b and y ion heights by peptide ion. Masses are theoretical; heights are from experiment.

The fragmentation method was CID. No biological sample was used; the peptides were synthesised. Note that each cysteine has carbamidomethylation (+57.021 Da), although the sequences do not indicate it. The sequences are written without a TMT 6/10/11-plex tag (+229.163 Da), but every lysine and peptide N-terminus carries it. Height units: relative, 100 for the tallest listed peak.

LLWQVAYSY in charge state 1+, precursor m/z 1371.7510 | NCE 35
456.34, 13% = b2
642.42, 21% = b3
770.48, 63% = b4
869.54, 73% = b5
940.58, 100% = b6
1103.65, 96% = b7
1190.68, 59% = b8

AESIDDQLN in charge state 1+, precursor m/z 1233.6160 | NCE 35
430.25, 8% = b2
489.23, 1% = y4
517.28, 7% = b3
630.37, 8% = b4
745.39, 50% = b5
860.42, 100% = b6
933.42, 1% = y8
988.48, 48% = b7
1101.56, 74% = b8

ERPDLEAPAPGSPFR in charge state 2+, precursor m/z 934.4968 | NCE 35
359.21, 6% = b1
419.24, 3% = y3
506.27, 2% = y4
515.31, 10% = b2
569.31, 1% = b8++
604.83, 2% = b9++
612.37, 2% = b3
660.35, 10% = y6
681.86, 3% = b11++
725.38, 5% = b12++
727.39, 97% = b4
731.38, 2% = y7
755.39, 24% = y14++
828.44, 15% = y8
840.48, 6% = b5
847.44, 6% = b14++
899.47, 59% = y9
969.52, 34% = b6
1028.52, 5% = y10
1040.56, 9% = b7
1137.61, 1% = b8
1141.60, 100% = y11
1208.65, 15% = b9
1256.63, 2% = y12
1353.68, 23% = y13
1362.72, 2% = b11
1449.75, 5% = b12
1693.87, 5% = b14